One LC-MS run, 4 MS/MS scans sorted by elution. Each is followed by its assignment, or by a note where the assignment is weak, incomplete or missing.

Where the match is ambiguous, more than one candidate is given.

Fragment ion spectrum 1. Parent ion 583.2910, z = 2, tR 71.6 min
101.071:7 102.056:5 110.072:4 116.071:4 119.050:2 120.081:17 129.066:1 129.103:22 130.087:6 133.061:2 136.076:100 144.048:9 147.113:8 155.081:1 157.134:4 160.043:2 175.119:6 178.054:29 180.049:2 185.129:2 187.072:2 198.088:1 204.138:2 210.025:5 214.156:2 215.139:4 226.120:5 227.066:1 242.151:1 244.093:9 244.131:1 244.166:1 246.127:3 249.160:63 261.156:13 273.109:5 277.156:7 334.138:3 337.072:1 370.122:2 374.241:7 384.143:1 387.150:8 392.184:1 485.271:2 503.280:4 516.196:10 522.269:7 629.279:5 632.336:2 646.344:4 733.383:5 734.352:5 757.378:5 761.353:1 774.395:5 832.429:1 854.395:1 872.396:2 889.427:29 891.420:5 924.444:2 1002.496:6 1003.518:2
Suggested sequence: YIDQE(+14.02)ELNK
Match confidence: 90%
Next best: none
Interpreted peaks: 136.076 immonium Y, 249.160 a2, 889.427 y7, 129.103 y1-H2O, 261.156 y2, 516.196 int. DQE(+14.02)E, 244.093 int. DQ, 387.150 int. DQE(+14.02), 147.113 y1, 277.156 b2, 374.241 y3, 101.071 immonium Q, 130.087 y1-NH3, 1002.496 y8, 757.378 y6-NH3, 774.395 y6, 102.056 immonium E, 273.109 int. E(+14.02)E, 503.280 y4, 646.344 y5, 485.271 y4-H2O, 872.396 y7-NH3, 244.131 y2-NH3, 392.184 b3

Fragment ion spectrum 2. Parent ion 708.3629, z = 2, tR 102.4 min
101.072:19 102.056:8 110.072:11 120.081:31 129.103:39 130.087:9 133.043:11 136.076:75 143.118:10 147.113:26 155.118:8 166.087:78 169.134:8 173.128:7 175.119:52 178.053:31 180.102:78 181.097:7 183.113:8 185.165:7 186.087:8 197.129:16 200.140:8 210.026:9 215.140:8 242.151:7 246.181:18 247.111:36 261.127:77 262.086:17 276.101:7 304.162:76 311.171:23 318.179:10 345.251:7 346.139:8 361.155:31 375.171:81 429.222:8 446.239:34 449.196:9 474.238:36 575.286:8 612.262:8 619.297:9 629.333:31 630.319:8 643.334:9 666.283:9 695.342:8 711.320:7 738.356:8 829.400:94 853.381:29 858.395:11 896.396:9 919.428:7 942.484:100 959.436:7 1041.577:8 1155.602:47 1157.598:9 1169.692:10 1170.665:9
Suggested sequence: IM(+15.99)NVIGE(+14.02)PIDER
Match confidence: 85%
Next best: none
Interpreted peaks: 942.484 y8, 829.400 y7, 375.171 b3, 261.127 b2, 304.162 y2, 175.119 y1, 1155.602 y10, 474.238 b4, 361.155 int. M(+15.99)NV, 629.333 y5, 311.171 b3-CH4SO, 262.086 int. M(+15.99)N, 197.129 b2-CH4SO, 102.056 immonium E

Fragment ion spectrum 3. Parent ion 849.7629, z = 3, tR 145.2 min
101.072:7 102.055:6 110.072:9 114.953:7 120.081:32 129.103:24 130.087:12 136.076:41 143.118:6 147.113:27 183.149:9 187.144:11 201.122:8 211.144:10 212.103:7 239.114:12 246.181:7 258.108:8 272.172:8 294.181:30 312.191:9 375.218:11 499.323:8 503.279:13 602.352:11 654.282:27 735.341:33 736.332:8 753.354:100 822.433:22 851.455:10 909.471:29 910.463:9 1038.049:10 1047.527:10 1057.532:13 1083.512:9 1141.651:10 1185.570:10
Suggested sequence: THTQDAVPLTLGQEFSGYVQQ(+0.98)VK
Match confidence: 80%
Next best: THTQDAVPLTLGQEFSGYVQ(+0.98)QVK (prob. 20%)
Positional isomers that this scan does not fully resolve.
Interpreted peaks (best match): 753.354 b7, 136.076 immonium Y, 735.341 b7-H2O, 120.081 immonium F, 294.181 int. PLT-H2O, 909.471 y8, 654.282 b6, 147.113 y1, 129.103 y1-H2O, 822.433 y7, 503.279 y4, 239.114 b2, 130.087 y1-NH3, 602.352 y5, 375.218 y3, 211.144 int. PL, 1185.570 y10, 1047.527 b10-NH3, 183.149 int. PL-CO, 110.072 immonium H, 312.191 int. PLT, 736.332 b7-NH3, 258.108 int. QE, 246.181 y2, 101.072 immonium Q, 102.055 immonium E

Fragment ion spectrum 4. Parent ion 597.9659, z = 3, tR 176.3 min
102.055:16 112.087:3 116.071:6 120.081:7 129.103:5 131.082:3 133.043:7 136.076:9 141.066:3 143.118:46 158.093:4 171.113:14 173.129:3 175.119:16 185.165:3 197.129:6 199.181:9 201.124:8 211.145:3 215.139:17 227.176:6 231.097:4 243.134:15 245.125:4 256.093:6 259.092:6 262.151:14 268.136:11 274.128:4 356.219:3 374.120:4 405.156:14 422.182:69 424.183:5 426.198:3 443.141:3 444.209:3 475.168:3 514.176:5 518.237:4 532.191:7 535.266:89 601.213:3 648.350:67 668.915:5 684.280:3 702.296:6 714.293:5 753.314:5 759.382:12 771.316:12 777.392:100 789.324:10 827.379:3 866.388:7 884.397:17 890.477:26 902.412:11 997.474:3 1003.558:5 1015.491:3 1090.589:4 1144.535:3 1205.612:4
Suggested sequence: GLGTDE(+14.02)DSLIEIIC(+57.02)SR
Match confidence: 85%
Next best: none
Interpreted peaks: 777.392 y6, 535.266 y4, 422.182 y3, 648.350 y5, 143.118 a2, 890.477 y7, 215.139 int. IE-CO, 884.397 b9-H2O, 102.055 immonium E, 175.119 y1, 243.134 int. IE, 171.113 b2, 405.156 y3-NH3, 262.151 y2, 771.316 b8-H2O, 759.382 y6-H2O, 902.412 b9, 268.136 y4(2+), 789.324 b8, 199.181 int. LI-CO, 201.124 int. SL, 133.043 immonium C(cam), 227.176 int. LI, 702.296 b7, 259.092 int. DE(+14.02), 1003.558 y8, 245.125 y2-NH3, 231.097 int. DE(+14.02)-CO, 518.237 y4-NH3, 158.093 y1-NH3, 1205.612 y10, 1090.589 y9, 374.120 int. DE(+14.02)D, 684.280 b7-H2O, 356.219 int. LIE, 1015.491 b10, 475.168 int. TDE(+14.02)D, 112.087 immonium R-NH3, 444.209 b5, 426.198 b5-H2O, 1144.535 b11, 173.129 int. SL-CO

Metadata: Species listed for the study: Homo sapiens and Mus musculus. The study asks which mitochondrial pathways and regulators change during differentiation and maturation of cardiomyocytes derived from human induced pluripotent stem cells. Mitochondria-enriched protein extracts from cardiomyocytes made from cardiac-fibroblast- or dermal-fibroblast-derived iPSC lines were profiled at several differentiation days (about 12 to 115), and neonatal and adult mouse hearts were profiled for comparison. Sample conditions: material: iPSC-derived cardiomyocytes; time: day 39 of differentiation; extract: mitochondria-enriched protein extract. Protease used: trypsin. Data acquired on Q Exactive.